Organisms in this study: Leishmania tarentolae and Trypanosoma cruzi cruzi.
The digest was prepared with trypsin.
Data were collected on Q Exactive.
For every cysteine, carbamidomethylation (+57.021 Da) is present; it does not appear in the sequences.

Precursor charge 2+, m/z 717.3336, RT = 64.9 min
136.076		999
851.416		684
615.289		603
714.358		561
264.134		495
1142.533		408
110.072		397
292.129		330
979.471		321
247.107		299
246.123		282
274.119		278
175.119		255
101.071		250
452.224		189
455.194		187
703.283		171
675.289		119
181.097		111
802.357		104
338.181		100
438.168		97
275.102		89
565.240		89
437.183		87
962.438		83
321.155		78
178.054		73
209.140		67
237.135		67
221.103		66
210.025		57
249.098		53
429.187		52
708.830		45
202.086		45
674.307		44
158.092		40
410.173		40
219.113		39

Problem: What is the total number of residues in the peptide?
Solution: Number of residues: 10.

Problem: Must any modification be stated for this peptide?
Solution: No modification to report.

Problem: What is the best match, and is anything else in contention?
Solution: QYYQHVYNYR (0.99)

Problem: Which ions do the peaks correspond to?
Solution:
  175.12 y1
  338.18 y2
  452.22 y3
  615.29 y4
  714.36 y5
  851.42 y6
  979.47 y7
  1142.53 y8
  292.13 b2
  455.19 b3
  158.09 y1-17
  321.16 y2-17
  962.44 y7-17
  274.12 b2-18
  275.10 b2-17
  437.18 b3-18
  438.17 b3-17
  565.24 b4-18
  703.28 b5-17
  802.36 b6-17
  101.07 a1
  264.13 a2
  209.14 internal-HV-28
  237.14 internal-HV
  429.19 internal-YQH
  110.07 immonium H
  136.08 immonium Y

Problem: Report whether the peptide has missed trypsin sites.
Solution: Missed sites: 0.

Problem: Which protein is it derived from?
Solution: Rhodanese domain-containing protein (LtaPh_3035700, A0A640KTV9, Leishmania tarentolae), residues 154 to 163.

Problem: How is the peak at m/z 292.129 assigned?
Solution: The identity of the m/z 292.129 peak is b2: the first 2 residues (QY), charge 1+.

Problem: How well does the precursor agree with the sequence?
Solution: Theoretical m/z = 717.3335, thus error = +0.2 ppm.